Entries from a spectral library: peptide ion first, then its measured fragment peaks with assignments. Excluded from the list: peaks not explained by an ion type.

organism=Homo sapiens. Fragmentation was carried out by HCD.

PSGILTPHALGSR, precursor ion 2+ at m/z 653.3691
[110.072, 31.2%] (Imm-H)
[157.097, 12.5%] (a2)
[175.119, 11.3%] (y1)
[185.092, 11.2%] (b2)
[224.103, 15.2%] (b3-18)
[240.134, 9.2%] (internal SGI-18)
[242.113, 35.8%] (b3)
[258.144, 13.5%] (internal SGI)
[327.203, 43.8%] (a4)
[355.197, 33.0%] (b4)
[468.283, 13.0%] (b5)
[551.317, 10.4%] (b6-18)
[720.378, 14.0%] (y7-17)
[737.405, 100.0%] (y7)
[838.453, 45.6%] (y8)
[951.536, 55.2%] (y9)
[1121.649, 14.5%] (y11)
[1208.671, 15.5%] (y12)
Reliability: very strong

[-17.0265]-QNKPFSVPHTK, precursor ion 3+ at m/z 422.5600
[110.072, 6.4%] (Imm-H)
[120.082, 17.7%] (Imm-F)
[129.103, 15.5%] (y1-18)
[147.114, 3.7%] (y1)
[207.126, 4.8%] (internal PH-28)
[226.120, 5.3%] (b4(2+))
[230.152, 3.5%] (y2-18)
[232.636, 3.5%] (y4-18(2+))
[235.121, 68.7%] (internal PH)
[239.115, 7.3%] (internal HT)
[241.641, 30.1%] (y4(2+))
[248.162, 14.8%] (y2)
[332.162, 5.2%] (internal PFS)
[334.165, 4.2%] (b6-18(2+))
[336.169, 13.7%] (b3-18)
[337.149, 6.7%] (b3-17)
[343.172, 4.6%] (b6(2+))
[354.179, 12.4%] (b3)
[367.211, 10.3%] (y3-18)
[385.222, 18.4%] (y3)
[434.208, 3.9%] (b4-17)
[451.233, 11.4%] (b4)
[456.753, 4.1%] (y8(2+))
[464.265, 25.3%] (y4-18)
[482.276, 100.0%] (y4)
[598.303, 19.0%] (b5)
[657.339, 6.0%] (a6)
[667.324, 40.8%] (b6-18)
[685.335, 30.8%] (b6)
[784.402, 4.4%] (b7)
[815.443, 3.8%] (y7)
Reliability: very strong

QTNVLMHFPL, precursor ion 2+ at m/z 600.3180
[110.072, 17.8%] (Imm-H)
[120.082, 11.2%] (Imm-F)
[212.104, 7.2%] (b2-18)
[213.088, 10.8%] (b2-17)
[229.156, 100.0%] (y2)
[230.114, 10.6%] (b2)
[257.141, 7.4%] (internal HF-28)
[269.108, 11.6%] (internal MH)
[285.136, 18.0%] (internal HF)
[327.131, 25.5%] (b3-17)
[376.224, 19.5%] (y3)
[382.192, 28.1%] (internal LMH)
[403.704, 22.0%] (b7-18(2+))
[416.177, 26.8%] (internal MHF)
[425.216, 8.8%] (b4-18)
[426.201, 22.1%] (b4-17)
[477.240, 7.7%] (b8-18(2+))
[513.285, 10.8%] (y4)
[529.262, 30.9%] (internal LMHF)
[538.301, 9.9%] (b5-18)
[591.314, 11.9%] (precursor-18(2+))
[644.324, 9.7%] (y5)
[669.341, 21.7%] (b6-18)
[757.408, 17.6%] (y6)
[806.401, 22.7%] (b7-18)
[953.473, 14.7%] (b8-18)
[954.463, 16.1%] (b8-17)
Reliability: very strong